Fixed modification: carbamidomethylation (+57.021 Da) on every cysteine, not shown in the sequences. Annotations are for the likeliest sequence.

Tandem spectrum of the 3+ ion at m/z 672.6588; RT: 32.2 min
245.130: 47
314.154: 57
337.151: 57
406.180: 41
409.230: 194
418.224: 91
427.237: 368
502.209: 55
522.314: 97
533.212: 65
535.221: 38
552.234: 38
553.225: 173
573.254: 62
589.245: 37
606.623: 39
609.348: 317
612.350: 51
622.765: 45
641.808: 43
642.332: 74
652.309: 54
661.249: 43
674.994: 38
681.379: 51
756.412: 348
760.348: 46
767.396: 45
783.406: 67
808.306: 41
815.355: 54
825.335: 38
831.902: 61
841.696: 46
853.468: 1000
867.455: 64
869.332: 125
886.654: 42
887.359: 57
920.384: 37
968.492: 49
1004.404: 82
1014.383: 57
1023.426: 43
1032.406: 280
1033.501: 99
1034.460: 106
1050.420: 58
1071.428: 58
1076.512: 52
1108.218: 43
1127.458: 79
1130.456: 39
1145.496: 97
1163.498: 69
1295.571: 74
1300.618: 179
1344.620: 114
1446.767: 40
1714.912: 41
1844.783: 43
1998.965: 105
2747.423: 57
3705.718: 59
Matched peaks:
| m/z | ion |
|---|---|
| 409.230 | y3 +PHR |
| 522.314 | y4 +L |
| 609.348 | y5 +S |
| 756.412 | y6 +F |
| 853.468 | y7 +P |
| 427.237 | y7++ |
| 887.359 | b7 |
| 1050.420 | b8 +Y |
| 1163.498 | b9 +L |
| 337.151 | b3-H2O |
| 553.225 | b5-H2O |
| 1032.406 | b8-H2O |
| 1145.496 | b9-H2O |
| 573.254 | b9-H2O++ |
| 245.130 | int(PF) |
Best hit: EPQDTYH[+15.9949]YLPFSLPHR [40%] or another sequence or form [60%]
Observed mass: 2014.955 Da

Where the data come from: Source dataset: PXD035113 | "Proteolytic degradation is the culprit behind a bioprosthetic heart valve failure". The sample was obtained from Homo sapiens. Enzyme: trypsin. Instrument used: maXis.